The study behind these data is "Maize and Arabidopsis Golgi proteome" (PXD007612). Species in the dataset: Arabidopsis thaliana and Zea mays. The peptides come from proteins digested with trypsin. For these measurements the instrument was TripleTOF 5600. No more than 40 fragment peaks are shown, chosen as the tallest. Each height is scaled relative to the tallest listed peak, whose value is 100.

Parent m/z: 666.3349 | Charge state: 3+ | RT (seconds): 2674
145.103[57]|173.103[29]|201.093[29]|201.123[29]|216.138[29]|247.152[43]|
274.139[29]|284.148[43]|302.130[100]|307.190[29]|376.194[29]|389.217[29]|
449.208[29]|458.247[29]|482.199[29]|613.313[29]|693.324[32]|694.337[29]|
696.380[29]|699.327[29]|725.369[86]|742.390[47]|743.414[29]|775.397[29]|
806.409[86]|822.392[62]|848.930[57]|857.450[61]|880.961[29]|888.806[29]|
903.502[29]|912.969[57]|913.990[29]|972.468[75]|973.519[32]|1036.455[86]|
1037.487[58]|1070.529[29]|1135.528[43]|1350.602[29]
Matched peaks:
m/z 145.103: a2
m/z 274.139: a3
m/z 302.130: b3
m/z 376.194: int(EFV)
m/z 449.208: b4
m/z 693.324: y5
m/z 694.337: y5 13C
m/z 725.369: y12²⁺
m/z 806.409: y6
m/z 880.961: y15-CH4SO²⁺
m/z 912.969: y15²⁺
m/z 972.468: y8-CH4SO
m/z 1036.455: y8
m/z 1135.528: y9
What it could be:
- TAEFVVSKVDDLM[Oxidation]NWAR - secure
Modifications: oxidation on M13
Calculated monoisotopic mass: 1995.9724 Da
Matched intensity: 45%
Cleavages seen: 8 of 16
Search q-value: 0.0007
Observed mass: 1995.983 Da
Order not fixed by the main ion series: T1-A2, V6-K8, M13-R17